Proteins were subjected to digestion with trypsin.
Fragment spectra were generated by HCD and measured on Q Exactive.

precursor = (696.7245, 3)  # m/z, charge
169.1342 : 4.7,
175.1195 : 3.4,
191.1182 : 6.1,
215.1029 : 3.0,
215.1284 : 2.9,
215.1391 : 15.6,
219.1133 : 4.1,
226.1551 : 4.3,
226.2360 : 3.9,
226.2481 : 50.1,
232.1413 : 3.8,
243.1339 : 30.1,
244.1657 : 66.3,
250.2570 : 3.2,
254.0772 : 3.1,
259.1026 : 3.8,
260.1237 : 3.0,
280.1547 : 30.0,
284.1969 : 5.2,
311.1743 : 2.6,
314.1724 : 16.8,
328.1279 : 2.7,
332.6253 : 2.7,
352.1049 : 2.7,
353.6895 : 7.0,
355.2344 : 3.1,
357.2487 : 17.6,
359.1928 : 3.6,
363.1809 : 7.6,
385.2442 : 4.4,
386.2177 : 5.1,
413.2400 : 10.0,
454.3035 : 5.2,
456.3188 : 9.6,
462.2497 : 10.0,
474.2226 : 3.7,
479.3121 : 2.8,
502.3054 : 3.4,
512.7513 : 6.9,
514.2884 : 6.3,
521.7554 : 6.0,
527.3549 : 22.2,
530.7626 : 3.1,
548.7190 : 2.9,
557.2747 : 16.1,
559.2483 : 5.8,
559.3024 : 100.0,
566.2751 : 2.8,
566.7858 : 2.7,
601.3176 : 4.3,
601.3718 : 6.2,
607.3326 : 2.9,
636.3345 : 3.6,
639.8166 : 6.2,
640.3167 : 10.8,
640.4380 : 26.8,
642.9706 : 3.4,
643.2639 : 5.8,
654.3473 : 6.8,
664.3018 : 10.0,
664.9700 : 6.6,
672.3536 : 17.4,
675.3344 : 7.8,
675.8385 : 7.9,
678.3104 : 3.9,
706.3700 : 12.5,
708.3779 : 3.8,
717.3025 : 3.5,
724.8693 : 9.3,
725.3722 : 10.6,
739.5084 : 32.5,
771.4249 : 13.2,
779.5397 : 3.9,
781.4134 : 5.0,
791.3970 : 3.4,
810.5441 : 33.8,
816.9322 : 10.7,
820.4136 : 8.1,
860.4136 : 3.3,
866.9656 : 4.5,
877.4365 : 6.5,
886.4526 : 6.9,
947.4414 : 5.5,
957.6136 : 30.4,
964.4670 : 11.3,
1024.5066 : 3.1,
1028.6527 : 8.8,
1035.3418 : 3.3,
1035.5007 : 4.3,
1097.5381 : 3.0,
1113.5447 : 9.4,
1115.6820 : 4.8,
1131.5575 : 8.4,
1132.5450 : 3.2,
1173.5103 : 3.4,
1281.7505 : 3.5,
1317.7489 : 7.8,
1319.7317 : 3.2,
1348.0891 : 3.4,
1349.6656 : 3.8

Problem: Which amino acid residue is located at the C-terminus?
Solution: The residue is lysine (K).

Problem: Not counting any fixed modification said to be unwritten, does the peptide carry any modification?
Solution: No, there is none to report.

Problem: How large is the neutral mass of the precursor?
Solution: 2087.152 Da, found by subtracting 1.00728 from the m/z and multiplying the difference by 3.

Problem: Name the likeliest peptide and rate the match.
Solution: IEAVTSAVDSSAFAVLAVIPK
Probability correct: 99%

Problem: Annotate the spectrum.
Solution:
* 191.1182 = int. AF-CO
* 215.1029 = int. VD
* 215.1391 = a2
* 219.1133 = int. AF
* 226.1551 = y2-H2O
* 243.1339 = b2
* 244.1657 = y2
* 260.1237 = int. TSA
* 284.1969 = int. AVL
* 314.1724 = b3
* 355.2344 = int. AVLA
* 357.2487 = y3
* 359.1928 = int. AVTS
* 385.2442 = a4
* 413.2400 = b4
* 456.3188 = y4
* 479.3121 = y9^2+
* 514.2884 = b5
* 527.3549 = y5
* 601.3176 = b6
* 640.4380 = y6
* 654.3473 = b7-H2O
* 672.3536 = b7
* 739.5084 = y7
* 771.4249 = b8
* 810.5441 = y8
* 886.4526 = b9
* 957.6136 = y9
* 1028.6527 = y10
* 1113.5447 = b12-H2O
* 1115.6820 = y11
* 1131.5575 = b12
* 1317.7489 = y13
* 1349.6656 = b14

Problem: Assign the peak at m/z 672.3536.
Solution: mz=672.3536; ion=b7; description=the first 7 residues (IEAVTSA), charge 1+